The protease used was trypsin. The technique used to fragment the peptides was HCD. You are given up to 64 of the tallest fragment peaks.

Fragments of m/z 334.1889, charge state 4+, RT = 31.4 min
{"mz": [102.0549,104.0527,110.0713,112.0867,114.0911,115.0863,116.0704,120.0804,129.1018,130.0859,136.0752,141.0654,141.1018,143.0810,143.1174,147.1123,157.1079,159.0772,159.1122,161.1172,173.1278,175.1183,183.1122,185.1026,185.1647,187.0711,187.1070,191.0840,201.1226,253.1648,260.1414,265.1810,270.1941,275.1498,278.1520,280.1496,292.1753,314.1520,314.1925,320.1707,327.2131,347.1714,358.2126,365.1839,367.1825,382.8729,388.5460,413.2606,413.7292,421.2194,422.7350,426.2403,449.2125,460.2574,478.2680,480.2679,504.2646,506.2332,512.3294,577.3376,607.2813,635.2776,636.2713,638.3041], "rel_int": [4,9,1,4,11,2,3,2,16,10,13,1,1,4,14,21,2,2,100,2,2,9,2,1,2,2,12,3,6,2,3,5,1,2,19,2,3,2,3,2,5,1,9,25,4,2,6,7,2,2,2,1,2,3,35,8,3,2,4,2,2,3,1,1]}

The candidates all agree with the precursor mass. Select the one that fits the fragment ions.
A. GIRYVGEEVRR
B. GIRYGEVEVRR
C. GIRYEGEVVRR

(C)

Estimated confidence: firm, 99%
Marked peaks: 175.1183: y1; 265.1810: y4^2; 358.2126: y6^2; 422.7350: y7^2; 504.2646: y8^2; 388.5460: y9^3; 426.2403: y10^3; 327.2131: b3; 157.1079: y1-H2O; 314.1925: y2-NH3; 413.2606: y3-NH3; 512.3294: y4-NH3; 413.7292: y7-H2O^2; 143.1174: a2; 102.0549: imm(E); 112.0867: imm(R-NH3); 136.0752: imm(Y)